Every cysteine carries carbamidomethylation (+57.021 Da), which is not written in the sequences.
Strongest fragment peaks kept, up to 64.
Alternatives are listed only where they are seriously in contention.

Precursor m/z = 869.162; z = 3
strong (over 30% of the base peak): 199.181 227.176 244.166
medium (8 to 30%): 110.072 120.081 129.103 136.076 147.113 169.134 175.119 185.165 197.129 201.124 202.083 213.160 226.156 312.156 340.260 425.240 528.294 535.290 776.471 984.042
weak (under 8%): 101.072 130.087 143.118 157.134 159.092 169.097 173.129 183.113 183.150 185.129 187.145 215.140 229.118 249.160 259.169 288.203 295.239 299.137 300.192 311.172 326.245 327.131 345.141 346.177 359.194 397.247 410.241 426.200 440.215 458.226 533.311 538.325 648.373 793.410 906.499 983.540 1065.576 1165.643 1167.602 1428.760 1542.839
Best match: LLIVSNPVDILTYVAW(diox)KISGFPK
Match confidence: 40%
Ions assigned: 227.176 -> b2, 199.181 -> a2, 244.166 -> y2, 312.156 -> internal PVD, 120.081 -> Imm-F, 136.076 -> Imm-Y, 340.260 -> b3, 185.165 -> internal IV-CO, 129.103 -> y1-H2O, 213.160 -> internal IV, 169.134 -> internal PV-CO, 776.471 -> y7, 201.124 -> internal IS, 425.240 -> internal PVDI, 147.113 -> y1, 202.083 -> internal SN, 197.129 -> internal PV, 984.042 -> y17²⁺+i, 535.290 -> y5, 226.156 -> y2-H2O, 229.118 -> internal DI, 187.145 -> internal LT-CO, 215.140 -> internal LT, 1428.760 -> y12, 1065.576 -> y9, 159.092 -> Imm-W, 130.087 -> y1-NH3, 299.137 -> internal SNP, 173.129 -> internal IS-CO, 983.540 -> y17²⁺, 426.200 -> internal NPVD, 311.172 -> internal NPV, 183.113 -> internal IS-H2O, 538.325 -> internal PVDIL, 326.245 -> internal LIV, 648.373 -> y6, 300.192 -> internal IVS

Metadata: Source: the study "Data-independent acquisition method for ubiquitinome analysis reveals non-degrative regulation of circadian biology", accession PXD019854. Organism(s): Homo sapiens. The study develops a data-independent acquisition workflow for antibody-enriched diGly (ubiquitin remnant) peptides and applies it to TNF signaling and the circadian ubiquitinome in human cell lines. Conditions of this sample: strain: U2OS; material: cells; treatment: MG132 (proteasome inhibitor); dose: 10 µM; time: 4 h; medium: DMEM with 10% fetal bovine serum; extract: diGly (K-ε-GG) antibody enrichment; fraction: pool P2. Cleaved with trypsin. Which instrument and fragmentation? Q Exactive and HCD.